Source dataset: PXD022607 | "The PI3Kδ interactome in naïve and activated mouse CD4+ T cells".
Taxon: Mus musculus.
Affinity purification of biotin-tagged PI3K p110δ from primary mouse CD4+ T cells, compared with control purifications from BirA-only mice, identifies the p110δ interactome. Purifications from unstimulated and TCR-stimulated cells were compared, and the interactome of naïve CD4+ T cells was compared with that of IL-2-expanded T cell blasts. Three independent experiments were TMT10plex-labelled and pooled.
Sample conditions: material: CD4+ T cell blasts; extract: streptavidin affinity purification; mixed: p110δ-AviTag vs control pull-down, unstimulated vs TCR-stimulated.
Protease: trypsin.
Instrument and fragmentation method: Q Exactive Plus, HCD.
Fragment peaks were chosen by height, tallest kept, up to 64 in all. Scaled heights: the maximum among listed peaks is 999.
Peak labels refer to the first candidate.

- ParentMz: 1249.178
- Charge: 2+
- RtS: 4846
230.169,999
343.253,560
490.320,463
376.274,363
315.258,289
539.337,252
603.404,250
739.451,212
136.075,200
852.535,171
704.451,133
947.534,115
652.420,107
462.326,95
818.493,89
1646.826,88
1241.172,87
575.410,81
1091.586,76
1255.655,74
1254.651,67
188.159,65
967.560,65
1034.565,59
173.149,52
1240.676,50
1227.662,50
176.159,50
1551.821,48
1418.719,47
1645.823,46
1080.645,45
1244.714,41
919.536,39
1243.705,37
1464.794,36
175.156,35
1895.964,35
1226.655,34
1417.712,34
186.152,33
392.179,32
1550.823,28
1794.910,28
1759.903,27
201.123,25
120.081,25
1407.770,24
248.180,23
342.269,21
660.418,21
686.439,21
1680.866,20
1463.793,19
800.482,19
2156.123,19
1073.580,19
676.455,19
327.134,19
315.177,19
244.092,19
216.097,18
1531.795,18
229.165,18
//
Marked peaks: 120.081 = F immonium, 136.075 = Y immonium, 201.123 = int IS, 216.097 = int TN, 230.169 = intact tag, 244.092 = int NE, 315.258 = a1+, 327.134 = int YY, 343.253 = b1+, 376.274 = y1+, 392.179 = int YLD, 462.326 = a2+, 490.320 = b2+, 539.337 = y2+, 575.410 = a3+, 603.404 = b3+, 652.420 = y3+, 676.455 = a4+, 686.439 = b4-H2O+, 704.451 = b4+, 739.451 = y4+, 800.482 = b5-H2O+, 818.493 = b5+, 852.535 = y5+, 919.536 = a6+, 947.534 = b6+, 967.560 = y6+, 1034.565 = b7+, 1073.580 = b8-H2O+, 1080.645 = y7+, 1091.586 = b8+, 1226.655 = a9+, 1227.662 = a9+ isotope, 1240.676 = p-NH3++, 1241.172 = p-NH3++ isotope, 1243.705 = y8+, 1244.714 = y8+ isotope, 1254.651 = b9+, 1255.655 = b9+ isotope, 1417.712 = b10+, 1418.719 = b10+ isotope, 1463.793 = y10+, 1550.823 = y11+, 1551.821 = y11+ isotope, 1645.823 = b12+, 1646.826 = b12+ isotope
Likeliest peptide: [TMT6plex]-LFLTNESGYYLDISLYK[TMT6plex] (prob. 99%)
PTMs: a TMT 6/10/11-plex tag on the N-terminus and a TMT 6/10/11-plex tag on K17
Molecular formula: C113[13C]8H183N21[15N]2O33
Calculated monoisotopic mass: 2496.3558 Da
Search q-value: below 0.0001
Source protein: Acetyl-CoA carboxylase 1 (Acaca, Q5SWU9)
Protein positions: 1529-1545
Protein's organism: Mus musculus
Stretches of unproven order: none